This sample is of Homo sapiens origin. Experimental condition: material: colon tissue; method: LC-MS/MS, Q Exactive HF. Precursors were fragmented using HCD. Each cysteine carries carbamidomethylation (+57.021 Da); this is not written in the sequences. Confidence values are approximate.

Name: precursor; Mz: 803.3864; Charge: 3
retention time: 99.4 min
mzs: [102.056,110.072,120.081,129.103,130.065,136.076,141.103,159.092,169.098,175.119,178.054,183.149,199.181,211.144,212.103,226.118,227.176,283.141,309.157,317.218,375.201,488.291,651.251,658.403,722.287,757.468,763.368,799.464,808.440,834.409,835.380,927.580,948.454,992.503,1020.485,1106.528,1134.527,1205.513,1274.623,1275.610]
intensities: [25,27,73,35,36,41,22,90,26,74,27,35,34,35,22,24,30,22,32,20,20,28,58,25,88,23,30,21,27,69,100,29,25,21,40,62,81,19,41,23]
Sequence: RCWFLAWNPAGTLLASCGGDR
Confidence: 0.99
Modifications: only the fixed ones
Error: +2.5 ppm
Share of listed intensity explained: 65%
Cleavages seen: 10 of 20
Species: Homo sapiens
Precursor neutral mass: 2407.137 Da
Identified fragments: y1 at 175.119; y6 at 651.251; y7 at 722.287; y8 at 835.380; y9 at 948.454; y11 at 1106.528; y13 at 1274.623; b5 at 763.368; b6 at 834.409; b7 at 1020.485; b8 at 1134.527; int. PA-CO at 141.103; int. PA at 169.098; int. LL-CO at 199.181; int. NP at 212.103; int. PAG at 226.118; int. LL at 227.176; int. NPA at 283.141; immonium F at 120.081; immonium W at 159.092